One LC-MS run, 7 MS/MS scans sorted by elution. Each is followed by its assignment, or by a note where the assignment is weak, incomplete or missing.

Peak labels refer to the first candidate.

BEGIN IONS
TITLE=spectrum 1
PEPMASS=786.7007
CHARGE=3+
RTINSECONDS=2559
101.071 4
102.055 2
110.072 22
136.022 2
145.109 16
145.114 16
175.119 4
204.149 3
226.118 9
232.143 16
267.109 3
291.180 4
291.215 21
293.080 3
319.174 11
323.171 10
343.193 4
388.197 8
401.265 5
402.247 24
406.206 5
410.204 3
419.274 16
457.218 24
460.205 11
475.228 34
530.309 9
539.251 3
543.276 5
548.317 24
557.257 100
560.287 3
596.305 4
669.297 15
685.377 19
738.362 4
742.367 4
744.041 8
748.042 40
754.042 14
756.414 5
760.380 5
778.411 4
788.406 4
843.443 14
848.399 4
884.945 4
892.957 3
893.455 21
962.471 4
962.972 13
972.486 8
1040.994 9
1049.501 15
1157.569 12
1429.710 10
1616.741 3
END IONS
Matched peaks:
| m/z | ion |
|---|---|
| 291.215 | y1 |
| 419.274 | y2 |
| 548.317 | y3 |
| 685.377 | y4 |
| 343.193 | y4^2 |
| 756.414 | y5 |
| 843.443 | y6 |
| 972.486 | y7 |
| 1157.569 | y9 |
| 893.455 | y14^2 |
| 232.143 | b1 |
| 319.174 | b2 |
| 406.206 | b3 |
| 401.265 | y2-H2O |
| 402.247 | y2-NH3 |
| 530.309 | y3-H2O |
| 778.411 | y12-H2O^2 |
| 884.945 | y14-NH3^2 |
| 388.197 | b3-H2O |
| 475.228 | b4-H3PO4 |
| 204.149 | a1 |
| 291.180 | a2 |
| 754.042 | prec-H3PO4^3 |
| 267.109 | int HE |
| 101.071 | imm Q |
| 102.055 | imm E |
| 110.072 | imm H |
| 145.109 | tag ion |
Rank 1: (itraq4)-SSSS(ph)PDGSK(itraq4)GQESAHEQK(itraq4)
Confidence: 95%
Modifications: an iTRAQ 4-plex tag on the N-terminus, phosphorylation on S4, an iTRAQ 4-plex tag on K9 and an iTRAQ 4-plex tag on K18
Monoisotopic mass: 2357.0862 Da
Residues whose order the peaks leave open: P5-K9, G10-Q11

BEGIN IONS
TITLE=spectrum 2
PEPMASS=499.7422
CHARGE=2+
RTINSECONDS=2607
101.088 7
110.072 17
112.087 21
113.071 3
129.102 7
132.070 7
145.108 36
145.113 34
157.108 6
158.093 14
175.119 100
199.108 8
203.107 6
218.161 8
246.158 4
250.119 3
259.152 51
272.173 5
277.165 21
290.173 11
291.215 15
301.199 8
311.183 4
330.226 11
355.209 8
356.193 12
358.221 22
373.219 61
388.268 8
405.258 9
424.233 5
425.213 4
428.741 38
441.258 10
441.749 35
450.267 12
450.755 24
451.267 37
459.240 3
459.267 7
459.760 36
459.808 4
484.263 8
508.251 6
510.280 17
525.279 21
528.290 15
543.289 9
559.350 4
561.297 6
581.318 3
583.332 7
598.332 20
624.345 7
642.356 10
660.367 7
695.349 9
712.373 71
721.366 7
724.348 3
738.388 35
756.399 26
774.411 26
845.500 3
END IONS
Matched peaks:
| m/z | ion |
|---|---|
| 175.119 | y1 |
| 373.219 | y3 |
| 259.152 | b1 |
| 358.221 | b2 |
| 459.267 | b3 |
| 157.108 | y1-H2O |
| 158.093 | y1-NH3 |
| 355.209 | y3-H2O |
| 356.193 | y3-NH3 |
| 543.289 | y5-H3PO4 |
| 642.356 | y6-H3PO4 |
| 441.258 | b3-H2O |
| 528.290 | b4-H3PO4 |
| 330.226 | a2 |
| 450.755 | prec-H3PO4^2 |
| 112.087 | imm R-NH3 |
| 145.108 | tag ion |
Rank 1: (itraq4)-NVTS(ph)PTR
Confidence: 98%
Modifications: an iTRAQ 4-plex tag on the N-terminus and phosphorylation on S4
Monoisotopic mass: 997.4716 Da
Residues whose order the peaks leave open: P5-T6

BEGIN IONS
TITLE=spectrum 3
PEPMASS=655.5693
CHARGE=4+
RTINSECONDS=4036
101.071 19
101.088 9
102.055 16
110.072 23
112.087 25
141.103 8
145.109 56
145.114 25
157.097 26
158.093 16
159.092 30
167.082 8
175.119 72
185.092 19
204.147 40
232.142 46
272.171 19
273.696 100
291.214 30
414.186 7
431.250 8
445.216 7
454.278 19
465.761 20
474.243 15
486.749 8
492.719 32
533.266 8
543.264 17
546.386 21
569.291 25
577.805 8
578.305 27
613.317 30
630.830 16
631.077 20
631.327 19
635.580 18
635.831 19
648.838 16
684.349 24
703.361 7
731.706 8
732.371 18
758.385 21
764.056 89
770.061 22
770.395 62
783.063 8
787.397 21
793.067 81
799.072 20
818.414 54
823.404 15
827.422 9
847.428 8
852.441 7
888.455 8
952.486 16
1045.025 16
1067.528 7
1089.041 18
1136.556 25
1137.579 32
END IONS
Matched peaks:
| m/z | ion |
|---|---|
| 175.119 | y1 |
| 474.243 | y4 |
| 232.142 | b1 |
| 613.317 | b9^2 |
| 648.838 | b10^2 |
| 684.349 | b11^2 |
| 158.093 | y1-NH3 |
| 543.264 | y5-H3PO4 |
| 577.805 | y11-H3PO4^2 |
| 818.414 | b14-NH3^2 |
| 204.147 | a1 |
| 631.077 | prec-H3PO4^4 |
| 101.071 | imm Q |
| 112.087 | imm R-NH3 |
| 159.092 | imm W |
| 145.109 | tag ion |
| 631.327 | prec-H3PO4^4 isotope |
Rank 1: (itraq4)-SPSWQRPNQAAPSTGRIS(ph)NNAR
Confidence: 75%
Also possible: (itraq4)-SPSWQRPNQAAPS(ph)TGRISNNAR (5%)
The peaks do not settle the modification site.

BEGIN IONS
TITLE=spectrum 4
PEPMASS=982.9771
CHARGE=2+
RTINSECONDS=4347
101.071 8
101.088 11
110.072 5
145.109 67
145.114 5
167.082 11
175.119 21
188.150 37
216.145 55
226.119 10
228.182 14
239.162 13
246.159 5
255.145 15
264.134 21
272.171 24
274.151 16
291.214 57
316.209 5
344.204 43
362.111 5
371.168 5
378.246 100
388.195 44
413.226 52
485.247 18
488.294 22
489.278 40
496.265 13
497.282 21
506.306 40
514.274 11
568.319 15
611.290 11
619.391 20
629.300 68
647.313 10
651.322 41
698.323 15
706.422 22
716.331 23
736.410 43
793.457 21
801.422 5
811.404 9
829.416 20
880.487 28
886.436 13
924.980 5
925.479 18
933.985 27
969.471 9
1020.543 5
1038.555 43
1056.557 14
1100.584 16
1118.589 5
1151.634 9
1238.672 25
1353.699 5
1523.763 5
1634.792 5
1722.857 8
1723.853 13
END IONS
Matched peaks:
| m/z | ion |
|---|---|
| 291.214 | y1 |
| 378.246 | y2 |
| 506.306 | y3 |
| 619.391 | y4 |
| 706.422 | y5 |
| 793.457 | y6 |
| 880.487 | y7 |
| 1038.555 | y9 |
| 1151.634 | y10 |
| 1238.672 | y11 |
| 1353.699 | y12 |
| 216.145 | b1 |
| 344.204 | b2 |
| 488.294 | y3-H2O |
| 489.278 | y3-NH3 |
| 1020.543 | y9-H2O |
| 1523.763 | y14-H3PO4 |
| 413.226 | b3-H3PO4 |
| 514.274 | b4-H3PO4 |
| 629.300 | b5-H3PO4 |
| 716.331 | b6-H3PO4 |
| 829.416 | b7-H3PO4 |
| 886.436 | b8-H3PO4 |
| 188.150 | a1 |
| 316.209 | a2 |
| 933.985 | prec-H3PO4^2 |
| 101.071 | imm Q |
| 145.109 | tag ion |
Rank 1: (itraq4)-AQS(ph)TDSLGTSSSLQSK(itraq4)
Confidence: 90%
Also possible: (itraq4)-AQST(ph)DSLGTSSSLQSK(itraq4) (10%)
The peaks do not settle the modification site.
Modifications: an iTRAQ 4-plex tag on the N-terminus, phosphorylation on S3 and an iTRAQ 4-plex tag on K16
Monoisotopic mass: 1963.9343 Da
Residues whose order the peaks leave open: S3-T4, G8-T9

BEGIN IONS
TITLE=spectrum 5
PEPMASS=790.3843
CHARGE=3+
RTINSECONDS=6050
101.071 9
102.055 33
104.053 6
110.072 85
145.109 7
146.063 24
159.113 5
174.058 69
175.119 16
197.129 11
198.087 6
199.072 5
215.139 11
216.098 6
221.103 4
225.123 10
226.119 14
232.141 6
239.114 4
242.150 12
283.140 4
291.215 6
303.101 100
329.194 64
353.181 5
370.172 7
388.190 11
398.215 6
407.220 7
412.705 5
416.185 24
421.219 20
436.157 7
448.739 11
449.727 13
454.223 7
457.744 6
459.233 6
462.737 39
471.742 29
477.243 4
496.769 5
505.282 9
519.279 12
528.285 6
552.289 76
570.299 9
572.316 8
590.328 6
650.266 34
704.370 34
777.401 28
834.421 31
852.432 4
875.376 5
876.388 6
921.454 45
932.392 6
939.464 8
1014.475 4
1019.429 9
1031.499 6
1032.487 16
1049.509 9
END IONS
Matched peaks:
| m/z | ion |
|---|---|
| 232.141 | b1 |
| 477.243 | b4 |
| 590.328 | b5 |
| 704.370 | b6 |
| 421.219 | b7^2 |
| 471.742 | b8^2 |
| 528.285 | b9^2 |
| 370.172 | y7-H3PO4^2 |
| 1032.487 | y10-H3PO4 |
| 459.233 | b4-H2O |
| 572.316 | b5-H2O |
| 412.705 | b7-NH3^2 |
| 462.737 | b8-H2O^2 |
| 519.279 | b9-H2O^2 |
| 242.150 | int LAG |
| 110.072 | imm H |
| 145.109 | tag ion |
Rank 1: (itraq4)-SASSLNHTILAGVHSNDHS(ph)VV
Confidence: 65%
Also possible: (itraq4)-SASSLNHTILAGVHS(ph)NDHSVV (30%)
The peaks do not settle the modification site.

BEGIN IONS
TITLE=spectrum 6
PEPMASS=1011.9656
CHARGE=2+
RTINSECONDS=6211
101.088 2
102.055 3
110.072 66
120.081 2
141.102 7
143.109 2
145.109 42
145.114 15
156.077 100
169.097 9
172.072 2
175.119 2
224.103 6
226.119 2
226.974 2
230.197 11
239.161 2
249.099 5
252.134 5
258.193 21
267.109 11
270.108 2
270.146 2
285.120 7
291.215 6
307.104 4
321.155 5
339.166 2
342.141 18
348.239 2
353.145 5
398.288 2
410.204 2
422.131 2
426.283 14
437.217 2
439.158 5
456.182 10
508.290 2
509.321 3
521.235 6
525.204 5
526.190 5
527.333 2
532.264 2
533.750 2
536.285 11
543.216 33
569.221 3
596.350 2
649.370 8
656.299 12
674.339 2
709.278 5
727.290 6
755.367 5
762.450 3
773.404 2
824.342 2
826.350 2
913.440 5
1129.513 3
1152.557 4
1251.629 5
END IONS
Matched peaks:
| m/z | ion |
|---|---|
| 156.077 | y1 |
| 285.120 | y2 |
| 342.141 | y3 |
| 456.182 | y4 |
| 543.216 | y5 |
| 656.299 | y6 |
| 755.367 | y7 |
| 913.440 | y9 |
| 1129.513 | y11 |
| 258.193 | b1 |
| 426.283 | b3 |
| 527.333 | b4 |
| 267.109 | y2-H2O |
| 439.158 | y4-NH3 |
| 525.204 | y5-H2O |
| 526.190 | y5-NH3 |
| 509.321 | b4-H2O |
| 596.350 | b5-H3PO4 |
| 230.197 | a1 |
| 398.288 | a3 |
| 141.102 | int PA-CO |
| 169.097 | int PA |
| 172.072 | int NG |
| 252.134 | int PAT-H2O |
| 270.146 | int PAT |
| 102.055 | imm E |
| 110.072 | imm H |
| 145.109 | tag ion |
Rank 1: (itraq4)-LPATS(ph)AESESAVISNGEH
Confidence: 90%
Modifications: an iTRAQ 4-plex tag on the N-terminus and phosphorylation on S5
Monoisotopic mass: 2021.9065 Da
Residues whose order the peaks leave open: P2-A3, S5-E7, S8-E9, S10-A11

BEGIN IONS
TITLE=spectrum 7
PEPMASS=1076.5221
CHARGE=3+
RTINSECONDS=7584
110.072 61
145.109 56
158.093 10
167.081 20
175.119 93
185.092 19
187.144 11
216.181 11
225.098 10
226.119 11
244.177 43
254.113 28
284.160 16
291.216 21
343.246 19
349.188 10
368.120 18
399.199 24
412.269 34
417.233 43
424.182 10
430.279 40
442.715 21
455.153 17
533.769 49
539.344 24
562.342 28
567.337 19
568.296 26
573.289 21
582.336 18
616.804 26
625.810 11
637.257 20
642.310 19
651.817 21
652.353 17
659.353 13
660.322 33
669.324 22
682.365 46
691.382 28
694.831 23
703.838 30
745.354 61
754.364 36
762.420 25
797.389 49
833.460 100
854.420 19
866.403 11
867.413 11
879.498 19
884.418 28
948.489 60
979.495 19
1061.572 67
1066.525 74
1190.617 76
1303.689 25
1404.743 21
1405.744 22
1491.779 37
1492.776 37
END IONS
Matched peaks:
| m/z | ion |
|---|---|
| 175.119 | y1 |
| 562.342 | y3 |
| 691.382 | y4 |
| 762.420 | y5 |
| 833.460 | y6 |
| 417.233 | y6^2 |
| 948.489 | y7 |
| 1061.572 | y8 |
| 1190.617 | y9 |
| 1303.689 | y10 |
| 652.353 | y10^2 |
| 1404.743 | y11 |
| 1491.779 | y12 |
| 244.177 | b1 |
| 343.246 | b2 |
| 430.279 | b3 |
| 567.337 | b4 |
| 682.365 | b5 |
| 797.389 | b6 |
| 399.199 | b6^2 |
| 884.418 | b7 |
| 442.715 | b7^2 |
| 158.093 | y1-NH3 |
| 412.269 | b3-H2O |
| 979.495 | b8-H2O |
| 1066.525 | b9-H3PO4 |
| 533.769 | b9-H3PO4^2 |
| 625.810 | b11-H3PO4^2 |
| 669.324 | b12-H3PO4^2 |
| 216.181 | a1 |
| 539.344 | a4 |
| 167.081 | int PS-H2O |
| 185.092 | int PS |
| 225.098 | int SH |
| 368.120 | int HDD |
| 455.153 | int SHDD |
| 573.289 | int PSSSTL |
| 110.072 | imm H |
| 145.109 | tag ion |
| 1405.744 | y11 isotope |
| 1492.776 | y12 isotope |
Rank 1: (itraq4)-VVSHDDSLS(ph)PSSSTLSTLELDAAEK(itraq4)DR
Confidence: 95%
Modifications: an iTRAQ 4-plex tag on the N-terminus, phosphorylation on S9 and an iTRAQ 4-plex tag on K25
Monoisotopic mass: 3226.5486 Da
Residues whose order the peaks leave open: L8-L15, K25-D26

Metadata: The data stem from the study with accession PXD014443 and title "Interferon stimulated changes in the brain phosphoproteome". The sample was obtained from Mus musculus. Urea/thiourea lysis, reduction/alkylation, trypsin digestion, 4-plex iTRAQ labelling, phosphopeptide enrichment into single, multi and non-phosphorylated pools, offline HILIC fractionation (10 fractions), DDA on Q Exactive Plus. Experimental condition: material: primary astrocytes; extract: singly phosphorylated peptides; fraction: 2. The protein sample was treated with trypsin for digestion.